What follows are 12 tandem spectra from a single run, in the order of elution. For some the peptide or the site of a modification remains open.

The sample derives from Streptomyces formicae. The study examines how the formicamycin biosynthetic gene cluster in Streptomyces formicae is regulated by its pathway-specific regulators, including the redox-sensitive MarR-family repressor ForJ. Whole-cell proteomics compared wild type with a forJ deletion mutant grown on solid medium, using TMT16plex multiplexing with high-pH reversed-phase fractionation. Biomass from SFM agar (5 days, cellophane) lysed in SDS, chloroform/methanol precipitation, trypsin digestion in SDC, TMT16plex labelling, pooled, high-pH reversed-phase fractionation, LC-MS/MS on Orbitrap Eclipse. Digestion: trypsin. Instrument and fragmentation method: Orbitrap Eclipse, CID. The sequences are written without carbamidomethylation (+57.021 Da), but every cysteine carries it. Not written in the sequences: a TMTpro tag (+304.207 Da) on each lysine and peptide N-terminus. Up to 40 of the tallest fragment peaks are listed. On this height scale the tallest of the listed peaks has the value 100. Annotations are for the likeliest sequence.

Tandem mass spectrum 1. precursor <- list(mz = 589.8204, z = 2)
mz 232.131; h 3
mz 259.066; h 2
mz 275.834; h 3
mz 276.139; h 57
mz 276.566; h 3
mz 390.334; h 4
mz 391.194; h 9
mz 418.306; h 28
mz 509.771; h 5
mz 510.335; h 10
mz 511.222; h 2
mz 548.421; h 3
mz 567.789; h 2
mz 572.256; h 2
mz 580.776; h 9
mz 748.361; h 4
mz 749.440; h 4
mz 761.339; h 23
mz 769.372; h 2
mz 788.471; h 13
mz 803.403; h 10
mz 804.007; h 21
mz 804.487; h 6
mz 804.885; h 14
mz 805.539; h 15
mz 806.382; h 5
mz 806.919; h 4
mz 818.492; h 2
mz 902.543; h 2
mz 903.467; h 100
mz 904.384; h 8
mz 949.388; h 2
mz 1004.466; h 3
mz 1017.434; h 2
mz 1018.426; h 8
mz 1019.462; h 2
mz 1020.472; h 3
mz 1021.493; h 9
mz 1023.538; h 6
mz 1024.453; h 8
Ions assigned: 391.194 y3+; 418.306 b1+; 761.339 y7+; 788.471 b5+; 903.467 b6+
Peptide: LPTGDDTR
Confidence: high, 90%
Runners-up: none found
Mass error: -0.1 ppm
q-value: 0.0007
Order taken from the database: P2-D5, T7-R8

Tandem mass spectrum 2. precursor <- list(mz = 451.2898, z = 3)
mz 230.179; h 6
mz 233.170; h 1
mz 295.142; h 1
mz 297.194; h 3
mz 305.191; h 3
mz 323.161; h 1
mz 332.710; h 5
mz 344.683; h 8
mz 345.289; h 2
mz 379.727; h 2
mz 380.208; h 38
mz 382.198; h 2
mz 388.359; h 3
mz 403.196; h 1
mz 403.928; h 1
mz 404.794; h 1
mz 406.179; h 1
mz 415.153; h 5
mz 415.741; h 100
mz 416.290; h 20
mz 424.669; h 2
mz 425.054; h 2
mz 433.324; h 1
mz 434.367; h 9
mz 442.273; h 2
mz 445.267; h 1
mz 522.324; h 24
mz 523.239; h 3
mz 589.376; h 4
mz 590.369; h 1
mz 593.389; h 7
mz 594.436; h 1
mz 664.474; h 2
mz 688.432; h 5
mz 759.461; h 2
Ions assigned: 297.194 y3++; 332.710 y4++; 445.267 prec-H2O+++; 589.376 b3+; 590.369 b3+ M+1; 593.389 y3+; 688.432 b4+; 759.461 b5+
Peptide: NAVVAAAK
Confidence: high, 90%
Runners-up: none found
Mass error: -0.3 ppm
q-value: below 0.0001
Order taken from the database: N1-V3, A6-K8

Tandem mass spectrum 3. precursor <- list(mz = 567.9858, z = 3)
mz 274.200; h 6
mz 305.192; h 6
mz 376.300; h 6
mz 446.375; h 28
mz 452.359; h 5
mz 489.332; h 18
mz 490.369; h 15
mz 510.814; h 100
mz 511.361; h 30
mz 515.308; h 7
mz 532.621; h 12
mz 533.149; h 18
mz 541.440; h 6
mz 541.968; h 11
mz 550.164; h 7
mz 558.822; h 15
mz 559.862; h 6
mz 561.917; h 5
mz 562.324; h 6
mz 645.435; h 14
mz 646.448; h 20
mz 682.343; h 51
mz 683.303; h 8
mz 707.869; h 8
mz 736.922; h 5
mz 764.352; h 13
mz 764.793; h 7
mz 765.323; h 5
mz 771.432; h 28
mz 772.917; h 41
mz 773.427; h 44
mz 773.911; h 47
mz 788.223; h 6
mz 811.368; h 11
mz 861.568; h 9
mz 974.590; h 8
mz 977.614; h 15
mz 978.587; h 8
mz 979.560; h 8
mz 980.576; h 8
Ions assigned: 510.814 y6++; 562.324 prec-NH3+++; 682.343 b3+; 707.869 b7++; 811.368 b4+
Peptide: FDDEGNKIR
Confidence: high, 90%
Runners-up: none found
Mass error: +0.8 ppm
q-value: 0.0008
Order taken from the database: F1-D3, G5-K7, I8-R9

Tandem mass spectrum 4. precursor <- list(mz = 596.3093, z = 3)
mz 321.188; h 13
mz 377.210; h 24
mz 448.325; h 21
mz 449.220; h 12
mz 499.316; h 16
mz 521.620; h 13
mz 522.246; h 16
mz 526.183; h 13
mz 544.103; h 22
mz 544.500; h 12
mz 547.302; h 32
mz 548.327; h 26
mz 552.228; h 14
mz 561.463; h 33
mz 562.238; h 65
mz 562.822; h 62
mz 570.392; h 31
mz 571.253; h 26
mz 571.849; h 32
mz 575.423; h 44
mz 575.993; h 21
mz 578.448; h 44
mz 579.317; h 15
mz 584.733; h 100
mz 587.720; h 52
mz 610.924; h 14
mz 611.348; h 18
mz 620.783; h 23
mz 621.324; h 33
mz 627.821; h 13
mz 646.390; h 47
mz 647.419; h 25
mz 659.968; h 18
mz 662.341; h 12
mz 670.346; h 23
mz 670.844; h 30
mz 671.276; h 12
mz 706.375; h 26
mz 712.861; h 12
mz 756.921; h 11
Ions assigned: 377.210 y3+; 547.302 y5+; 646.390 y6+
Peptide: YGDGDETVVVATTR
Confidence: low, 60%
Runners-up: something unlisted (low, 40%)

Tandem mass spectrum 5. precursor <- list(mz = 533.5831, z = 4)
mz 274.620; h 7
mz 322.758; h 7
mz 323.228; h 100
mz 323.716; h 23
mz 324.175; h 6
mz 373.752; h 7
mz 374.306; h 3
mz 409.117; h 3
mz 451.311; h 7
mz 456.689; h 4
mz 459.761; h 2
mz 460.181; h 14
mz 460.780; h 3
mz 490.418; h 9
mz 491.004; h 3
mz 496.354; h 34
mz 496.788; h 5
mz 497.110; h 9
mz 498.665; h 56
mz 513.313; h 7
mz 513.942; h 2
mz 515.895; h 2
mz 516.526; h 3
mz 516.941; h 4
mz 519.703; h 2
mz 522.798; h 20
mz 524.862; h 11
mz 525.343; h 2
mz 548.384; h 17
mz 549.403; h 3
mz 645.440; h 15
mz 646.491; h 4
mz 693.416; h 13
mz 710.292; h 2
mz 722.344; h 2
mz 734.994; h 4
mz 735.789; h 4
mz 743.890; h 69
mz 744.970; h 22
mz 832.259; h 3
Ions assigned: 323.228 y3++; 373.752 y4++; 451.311 y1+; 548.384 y2+; 645.440 y3+; 693.416 b11++
Peptide: RLTTVVGAPSVTPPK
Confidence: high, 90%
Runners-up: none found
Mass error: +0.5 ppm
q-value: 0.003
Order taken from the database: R1-V11

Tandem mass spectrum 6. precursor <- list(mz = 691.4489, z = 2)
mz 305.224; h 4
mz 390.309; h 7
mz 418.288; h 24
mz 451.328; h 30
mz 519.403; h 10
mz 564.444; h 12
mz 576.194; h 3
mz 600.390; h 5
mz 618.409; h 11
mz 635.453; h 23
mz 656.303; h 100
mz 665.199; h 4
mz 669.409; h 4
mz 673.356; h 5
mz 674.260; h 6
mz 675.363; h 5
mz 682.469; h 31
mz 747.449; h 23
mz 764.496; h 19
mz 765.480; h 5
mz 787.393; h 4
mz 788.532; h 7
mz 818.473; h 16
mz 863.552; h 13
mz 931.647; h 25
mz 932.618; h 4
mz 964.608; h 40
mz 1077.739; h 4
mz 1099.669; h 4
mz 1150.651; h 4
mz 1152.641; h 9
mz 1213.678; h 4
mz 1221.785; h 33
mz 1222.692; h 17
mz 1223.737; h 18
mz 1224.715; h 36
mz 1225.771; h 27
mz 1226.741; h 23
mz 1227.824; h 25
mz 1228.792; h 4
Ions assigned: 390.309 a1+; 418.288 b1+; 451.328 y1+; 600.390 b3-H2O+; 618.409 b3+; 635.453 y3+; 682.469 prec-H2O++; 747.449 b4+; 764.496 y4+; 818.473 b5+; 863.552 y5+; 964.608 y6+
Peptide: LTVEALK
Confidence: moderate, 65%
Runners-up: ITVEAIK (very low, 30%)
Mass alone cannot separate the I and L versions.

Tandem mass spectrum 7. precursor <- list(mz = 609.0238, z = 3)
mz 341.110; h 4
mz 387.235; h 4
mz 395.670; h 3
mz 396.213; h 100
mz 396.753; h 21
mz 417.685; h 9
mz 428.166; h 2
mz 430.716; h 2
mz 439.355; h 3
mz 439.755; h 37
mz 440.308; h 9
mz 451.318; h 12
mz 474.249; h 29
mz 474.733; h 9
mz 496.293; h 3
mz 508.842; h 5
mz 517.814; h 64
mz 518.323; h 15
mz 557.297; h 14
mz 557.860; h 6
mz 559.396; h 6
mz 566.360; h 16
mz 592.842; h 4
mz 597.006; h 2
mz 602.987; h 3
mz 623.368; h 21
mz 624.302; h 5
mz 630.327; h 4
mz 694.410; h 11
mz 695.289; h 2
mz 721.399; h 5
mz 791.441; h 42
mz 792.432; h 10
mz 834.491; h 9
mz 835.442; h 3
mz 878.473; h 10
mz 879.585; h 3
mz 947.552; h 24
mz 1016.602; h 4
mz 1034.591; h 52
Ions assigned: 387.235 y5-H2O++; 439.755 y6++; 451.318 y1+; 496.293 y7++; 566.360 y2+; 623.368 y3+; 694.410 y4+; 721.399 b4+; 791.441 y5+; 792.432 y5+ M+1; 834.491 b5+; 878.473 y6+; 947.552 b6+; 1016.602 b7-H2O+; 1034.591 b7+
Peptide: STIDILSPAGDK
Confidence: very high, 99%
Runners-up: none found
Mass error: +0.3 ppm
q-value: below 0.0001
Order taken from the database: S1-D4

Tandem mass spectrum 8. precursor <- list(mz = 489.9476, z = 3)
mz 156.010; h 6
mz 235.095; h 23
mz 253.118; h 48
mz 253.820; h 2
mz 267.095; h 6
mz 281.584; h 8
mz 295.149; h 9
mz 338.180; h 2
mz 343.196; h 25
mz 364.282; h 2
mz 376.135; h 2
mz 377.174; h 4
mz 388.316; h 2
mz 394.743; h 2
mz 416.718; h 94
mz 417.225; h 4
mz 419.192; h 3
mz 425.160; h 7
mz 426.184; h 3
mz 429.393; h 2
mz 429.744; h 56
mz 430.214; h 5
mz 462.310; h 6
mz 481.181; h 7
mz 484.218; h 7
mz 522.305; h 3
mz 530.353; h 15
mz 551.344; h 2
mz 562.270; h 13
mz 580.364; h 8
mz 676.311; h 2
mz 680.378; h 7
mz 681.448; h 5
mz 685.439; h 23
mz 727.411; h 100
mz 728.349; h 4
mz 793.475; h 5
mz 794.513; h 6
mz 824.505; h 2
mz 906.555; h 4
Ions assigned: 338.180 y2+; 522.305 b6++; 551.344 b2+; 562.270 y4+; 680.378 b3+; 793.475 b4+; 906.555 b5+
Peptide: VFELIHSYR
Confidence: high, 90%
Runners-up: none found
Mass error: +0.2 ppm
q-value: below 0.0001
Order taken from the database: V1-F2, Y8-R9

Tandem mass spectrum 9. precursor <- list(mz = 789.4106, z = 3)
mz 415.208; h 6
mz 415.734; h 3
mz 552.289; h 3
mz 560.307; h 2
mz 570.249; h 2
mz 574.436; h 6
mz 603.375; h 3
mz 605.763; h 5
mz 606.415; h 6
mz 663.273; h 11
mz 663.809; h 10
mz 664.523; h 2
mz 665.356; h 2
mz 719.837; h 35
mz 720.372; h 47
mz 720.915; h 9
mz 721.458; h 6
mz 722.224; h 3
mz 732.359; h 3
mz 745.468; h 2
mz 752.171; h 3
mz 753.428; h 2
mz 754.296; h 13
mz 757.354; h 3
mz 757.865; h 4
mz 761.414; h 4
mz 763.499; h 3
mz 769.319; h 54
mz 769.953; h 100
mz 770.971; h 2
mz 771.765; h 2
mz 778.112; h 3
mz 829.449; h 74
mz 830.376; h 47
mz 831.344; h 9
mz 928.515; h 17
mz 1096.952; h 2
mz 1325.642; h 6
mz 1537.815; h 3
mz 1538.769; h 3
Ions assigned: 415.208 y8++; 560.307 y5+; 721.458 b4+; 732.359 y7+; 829.449 y8+; 928.515 y9+; 1325.642 b10+; 1537.815 b12+
Peptide: GIVFSSEDADIVPGDTNGLR
Confidence: high, 90%
Runners-up: none found
Mass error: +0.6 ppm
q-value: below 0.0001
Order taken from the database: G1-F4, S5-D10, G14-D15, T16-R20

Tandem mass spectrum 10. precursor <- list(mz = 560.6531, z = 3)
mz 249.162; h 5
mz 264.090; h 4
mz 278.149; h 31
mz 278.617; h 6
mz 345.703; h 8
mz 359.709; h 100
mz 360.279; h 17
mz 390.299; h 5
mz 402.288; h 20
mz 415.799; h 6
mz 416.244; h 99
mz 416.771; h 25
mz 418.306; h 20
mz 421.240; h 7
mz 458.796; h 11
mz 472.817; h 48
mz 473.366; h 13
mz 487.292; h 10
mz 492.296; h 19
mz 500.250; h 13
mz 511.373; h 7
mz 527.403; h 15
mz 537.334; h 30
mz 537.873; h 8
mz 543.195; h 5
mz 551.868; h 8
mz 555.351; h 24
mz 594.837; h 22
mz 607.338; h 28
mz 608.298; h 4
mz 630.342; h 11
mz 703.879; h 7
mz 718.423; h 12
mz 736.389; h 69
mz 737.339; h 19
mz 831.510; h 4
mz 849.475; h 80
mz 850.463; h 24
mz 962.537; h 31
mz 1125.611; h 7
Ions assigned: 359.709 b3++; 390.299 a1+; 416.244 b4++; 418.306 b1+; 421.240 y3+; 472.817 b5++; 492.296 y4+; 537.334 b6++; 555.351 b2+; 594.837 b7++; 607.338 y5+; 630.342 b8++; 703.879 b9++; 718.423 b3+; 736.389 y6+; 831.510 b4+; 849.475 y7+; 962.537 y8+; 1125.611 y9+
Peptide: LHYLIEDAFVR
Confidence: very high, 99%
Runners-up: none found
Mass error: +0.4 ppm
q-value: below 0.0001
Order taken from the database: V10-R11

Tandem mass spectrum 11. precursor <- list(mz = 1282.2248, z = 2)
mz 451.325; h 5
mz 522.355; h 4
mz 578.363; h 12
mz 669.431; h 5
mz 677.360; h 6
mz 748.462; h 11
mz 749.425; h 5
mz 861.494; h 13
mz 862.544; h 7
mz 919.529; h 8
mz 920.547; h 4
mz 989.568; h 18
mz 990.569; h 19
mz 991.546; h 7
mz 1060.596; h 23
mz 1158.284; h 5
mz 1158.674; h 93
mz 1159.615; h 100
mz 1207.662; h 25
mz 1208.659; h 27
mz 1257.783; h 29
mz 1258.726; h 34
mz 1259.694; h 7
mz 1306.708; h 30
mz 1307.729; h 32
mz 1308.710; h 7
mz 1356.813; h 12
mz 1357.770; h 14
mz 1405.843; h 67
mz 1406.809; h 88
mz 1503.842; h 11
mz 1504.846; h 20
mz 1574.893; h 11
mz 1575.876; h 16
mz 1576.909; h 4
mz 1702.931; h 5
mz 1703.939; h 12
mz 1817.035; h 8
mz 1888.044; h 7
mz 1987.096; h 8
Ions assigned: 451.325 y1+; 522.355 y2+; 669.431 y3+; 677.360 b4+; 861.494 b6+; 919.529 y5+; 920.547 y5+ M+1; 989.568 b7+; 990.569 y6+; 1060.596 b8+; 1158.674 y8+; 1207.662 b9+; 1208.659 b9+ M+1; 1306.708 b10+; 1307.729 b10+ M+1; 1356.813 y10+; 1405.843 b11+; 1503.842 y11+; 1504.846 y11+ M+1; 1574.893 y12+; 1575.876 y12+ M+1; 1702.931 y13+
Peptide: TGDVALQAFVVPAASYFAK
Confidence: very high, 99%
Runners-up: none found
Mass error: +0.3 ppm
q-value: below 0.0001
Order taken from the database: T1-V4, A5-L6, P12-A13, S15-Y16

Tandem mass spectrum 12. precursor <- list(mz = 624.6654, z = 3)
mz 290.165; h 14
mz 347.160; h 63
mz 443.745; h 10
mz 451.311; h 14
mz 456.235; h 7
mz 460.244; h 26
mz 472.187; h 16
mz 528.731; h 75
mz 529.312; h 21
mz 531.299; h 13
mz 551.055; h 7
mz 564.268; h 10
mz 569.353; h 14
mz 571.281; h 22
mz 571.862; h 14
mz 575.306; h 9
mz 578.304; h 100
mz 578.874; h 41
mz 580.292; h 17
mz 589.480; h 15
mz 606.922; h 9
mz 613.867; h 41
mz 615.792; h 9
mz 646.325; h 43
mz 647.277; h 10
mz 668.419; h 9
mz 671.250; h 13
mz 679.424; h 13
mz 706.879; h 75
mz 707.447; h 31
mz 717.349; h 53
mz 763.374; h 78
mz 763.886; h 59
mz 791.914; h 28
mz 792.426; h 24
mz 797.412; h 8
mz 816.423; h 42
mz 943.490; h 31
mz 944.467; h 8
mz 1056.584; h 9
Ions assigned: 347.160 y3+; 456.235 y9-H2O++; 460.244 y4+; 531.299 y5+; 646.325 y6+; 717.349 y7+; 797.412 b4-H2O+; 816.423 y8+; 943.490 b6+; 1056.584 b7+
Peptide: FAEYAGIVADALGDR
Confidence: very high, 99%
Runners-up: none found
Mass error: -0.3 ppm
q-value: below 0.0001
Order taken from the database: F1-G6, G13-R15